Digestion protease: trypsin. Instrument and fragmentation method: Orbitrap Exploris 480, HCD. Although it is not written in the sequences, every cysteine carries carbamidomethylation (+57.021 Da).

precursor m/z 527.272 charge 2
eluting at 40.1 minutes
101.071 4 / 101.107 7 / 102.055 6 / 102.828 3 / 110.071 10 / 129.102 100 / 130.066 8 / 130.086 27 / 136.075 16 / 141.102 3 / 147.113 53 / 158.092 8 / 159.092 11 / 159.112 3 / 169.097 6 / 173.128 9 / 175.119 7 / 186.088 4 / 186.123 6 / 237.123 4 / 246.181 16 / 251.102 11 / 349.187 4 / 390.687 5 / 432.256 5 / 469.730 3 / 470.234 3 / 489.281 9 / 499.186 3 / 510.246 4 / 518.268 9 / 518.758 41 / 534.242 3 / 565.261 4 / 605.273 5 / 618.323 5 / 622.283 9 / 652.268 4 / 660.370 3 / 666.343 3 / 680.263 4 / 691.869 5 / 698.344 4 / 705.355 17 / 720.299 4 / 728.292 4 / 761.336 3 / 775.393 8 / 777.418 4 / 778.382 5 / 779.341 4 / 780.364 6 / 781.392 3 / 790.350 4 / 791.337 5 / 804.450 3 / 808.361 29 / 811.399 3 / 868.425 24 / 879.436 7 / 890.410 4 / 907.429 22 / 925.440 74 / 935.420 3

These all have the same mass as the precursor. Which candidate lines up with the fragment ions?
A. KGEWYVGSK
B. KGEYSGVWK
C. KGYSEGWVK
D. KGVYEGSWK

Choice C (KGYSEGWVK). Counting the matched b and y ions gives 5 for A, 9 for B, 14 for C and 5 for D.

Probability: 99%
Fragment matches:
101.107 a1+
102.055 imm(E)
129.102 y1-H2O+
130.086 y1-NH3+
136.075 imm(Y)
147.113 y1+
159.092 imm(W)
169.097 b2-NH3+
186.123 b2+
246.181 y2+
251.102 int(YS)
349.187 b3+
432.256 y3+
489.281 y4+
518.268 prec-H2O++
518.758 prec-NH3++
565.261 b5+
618.323 y5+
622.283 b6+
705.355 y6+
780.364 a7+
790.350 b7-H2O+
791.337 b7-NH3+
808.361 b7+
868.425 y7+
879.436 a8+
890.410 b8-NH3+
907.429 b8+
925.440 y8+